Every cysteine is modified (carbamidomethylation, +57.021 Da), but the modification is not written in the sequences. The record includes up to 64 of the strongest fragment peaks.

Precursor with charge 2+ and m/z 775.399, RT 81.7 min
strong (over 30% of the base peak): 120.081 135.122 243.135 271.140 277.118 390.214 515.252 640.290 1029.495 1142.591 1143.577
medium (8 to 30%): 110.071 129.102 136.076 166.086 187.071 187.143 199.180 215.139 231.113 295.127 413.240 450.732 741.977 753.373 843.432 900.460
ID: FK[GG]PDAGLGELIEF - 99%
Cleavages seen: 7 of 12; Protein: Interferon activated gene 207 (Ifi207, E9Q3L4); Protein positions: 56-68; Organism: Mus musculus; Cleavage: one end was not made by the enzyme
What each peak is: 120.08 -> imm F; 166.09 -> y1; 187.07 -> internal DA; 215.14 -> internal EL-CO; 243.14 -> internal EL; 277.12 -> y2-H2O; 295.13 -> y2; 390.21 -> b2; 413.24 -> internal LGEL; 450.73 -> b8++; 515.25 -> b9++; 843.43 -> b7; 900.46 -> b8; 1029.50 -> b9; 1142.59 -> b10

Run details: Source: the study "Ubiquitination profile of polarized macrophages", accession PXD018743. Taxonomy: Mus musculus. The study profiles protein ubiquitination in mouse macrophages polarized by different stimuli. Macrophages treated with PBS (control), LPS (pro-inflammatory) or IL-4 (alternative stimulation) were subjected to ubiquitin-remnant (K-ε-GG) peptide enrichment and label-free LC-MS/MS, one run per condition. Digestion: trypsin. Instrument: Q Exactive; fragmentation: HCD.